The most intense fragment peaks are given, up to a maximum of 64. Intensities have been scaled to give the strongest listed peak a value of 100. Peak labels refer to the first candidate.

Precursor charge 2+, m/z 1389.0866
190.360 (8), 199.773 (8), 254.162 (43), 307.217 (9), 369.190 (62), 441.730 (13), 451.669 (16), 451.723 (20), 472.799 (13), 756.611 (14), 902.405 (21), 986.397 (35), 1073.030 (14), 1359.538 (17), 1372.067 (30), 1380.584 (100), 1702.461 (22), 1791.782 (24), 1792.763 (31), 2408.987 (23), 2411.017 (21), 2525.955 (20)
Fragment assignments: 902.405 = y8, 1791.782 = y15, 2408.987 = y21, 254.162 = b2, 369.190 = b3, 986.397 = b9, 1380.584 = prec-NH3^2
Assignment: RPDGEGC[+57.0215]VDENEC[+57.0215]QTKPGIC[+57.0215]ENGR, probability 0.60
Observed mass: 2776.159 Da

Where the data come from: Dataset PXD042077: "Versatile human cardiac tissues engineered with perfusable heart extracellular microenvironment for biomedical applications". The analysed material came from Sus scrofa domesticus. Sample details: material: decellularized heart extracellular matrix hydrogel. Proteins were digested with trypsin. Acquired on Q Exactive HF with HCD.